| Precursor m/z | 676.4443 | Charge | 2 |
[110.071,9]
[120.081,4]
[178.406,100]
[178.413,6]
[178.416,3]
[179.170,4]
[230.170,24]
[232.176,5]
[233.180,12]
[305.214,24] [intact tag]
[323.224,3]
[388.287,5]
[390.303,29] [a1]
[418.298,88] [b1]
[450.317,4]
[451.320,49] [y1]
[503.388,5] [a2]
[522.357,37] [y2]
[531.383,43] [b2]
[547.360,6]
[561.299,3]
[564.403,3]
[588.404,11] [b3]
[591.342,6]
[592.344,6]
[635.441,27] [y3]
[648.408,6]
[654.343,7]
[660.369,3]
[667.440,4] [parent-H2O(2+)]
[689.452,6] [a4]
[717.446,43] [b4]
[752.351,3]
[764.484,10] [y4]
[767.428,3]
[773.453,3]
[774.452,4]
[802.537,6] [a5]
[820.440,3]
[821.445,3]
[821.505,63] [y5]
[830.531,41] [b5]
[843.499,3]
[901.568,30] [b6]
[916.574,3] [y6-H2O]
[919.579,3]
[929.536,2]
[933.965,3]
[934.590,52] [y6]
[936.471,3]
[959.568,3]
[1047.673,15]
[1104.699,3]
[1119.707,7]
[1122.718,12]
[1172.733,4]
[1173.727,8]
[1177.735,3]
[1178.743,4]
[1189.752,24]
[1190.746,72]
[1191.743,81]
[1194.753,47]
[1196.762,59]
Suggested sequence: [TMTpro]-LIGELAK[TMTpro] [confident, 99%]
Modified residues: a TMTpro tag on the N-terminus and a TMTpro tag on K7
Chemical formula: C50[13C]14H112N10[15N]4O16
Calculated monoisotopic mass: 1350.8732 Da
Mass error: +0.6 ppm
Cleavages seen: 6 of 6
Organism: Homo sapiens
Measured neutral mass: 1350.874 Da
Order not shown by the fragments: none

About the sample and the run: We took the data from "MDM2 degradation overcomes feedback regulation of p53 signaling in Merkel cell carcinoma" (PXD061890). The sample material stems from Homo sapiens. Digestion protease: trypsin. Data were collected with HCD fragmentation on Orbitrap Fusion Lumos.